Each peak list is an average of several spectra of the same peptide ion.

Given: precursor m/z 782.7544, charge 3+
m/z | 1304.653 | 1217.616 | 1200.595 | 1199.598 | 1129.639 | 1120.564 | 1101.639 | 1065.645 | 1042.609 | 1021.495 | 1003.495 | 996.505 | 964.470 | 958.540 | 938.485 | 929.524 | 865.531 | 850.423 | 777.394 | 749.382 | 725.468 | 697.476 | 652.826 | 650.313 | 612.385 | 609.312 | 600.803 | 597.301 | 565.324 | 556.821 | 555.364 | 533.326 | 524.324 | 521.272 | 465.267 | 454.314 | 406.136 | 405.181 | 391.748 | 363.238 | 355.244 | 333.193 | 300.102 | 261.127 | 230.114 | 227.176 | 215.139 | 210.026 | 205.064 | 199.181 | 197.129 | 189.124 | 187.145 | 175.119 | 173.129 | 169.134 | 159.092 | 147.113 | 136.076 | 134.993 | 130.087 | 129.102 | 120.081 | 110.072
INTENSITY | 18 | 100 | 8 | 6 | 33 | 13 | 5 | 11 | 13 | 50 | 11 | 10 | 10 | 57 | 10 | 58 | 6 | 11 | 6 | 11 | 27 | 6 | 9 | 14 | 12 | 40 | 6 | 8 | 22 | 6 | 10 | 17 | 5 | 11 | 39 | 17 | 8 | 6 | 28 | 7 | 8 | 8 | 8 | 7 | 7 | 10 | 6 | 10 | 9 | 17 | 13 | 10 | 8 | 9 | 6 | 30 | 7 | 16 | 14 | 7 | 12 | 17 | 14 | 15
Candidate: RVVVTGLGM[+15.9949]LSPVGNTVESTWK [0.99]
Calculated monoisotopic mass: 2345.2413 Da | Share of listed intensity explained: 75% | Bonds covered: 18 of 21 | Protein match: 3-oxoacyl-[acyl-carrier-protein] synthase 2 (fabF, P0AAI5) | Residues: 5-26
What each peak is: y1 147.113, y2 333.193, y4 521.272, y5 650.313, y6 749.382, y7 850.423, y8 964.470, y9 1021.495, y10 1120.564, y11 1217.616, y11++ 609.312, y12 1304.653, y12++ 652.826, y19++ 996.505, b3 355.244, b4 454.314, b5 555.364, b6 612.385, b7 725.468, b7++ 363.238, b8++ 391.748, b9 929.524, b9++ 465.267, b10 1042.609, b11 1129.639, b11++ 565.324, y1-H2O 129.102, y1-NH3 130.087, y11-H2O 1199.598, y11-NH3 1200.595, y11-NH3++ 600.803, b2-NH3++ 120.081, b9-CH4SO 865.531, b11-CH4SO 1065.645, a7 697.476, a11 1101.639, int(PV-CO) 169.134, int(PV) 197.129, int(GM[+15.9949]) 205.064, int(M[+15.9949]L) 261.127, int(GM[+15.9949]LS) 405.181, imm W 159.092

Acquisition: Organism of origin: Escherichia coli. Fragmentation technique: HCD.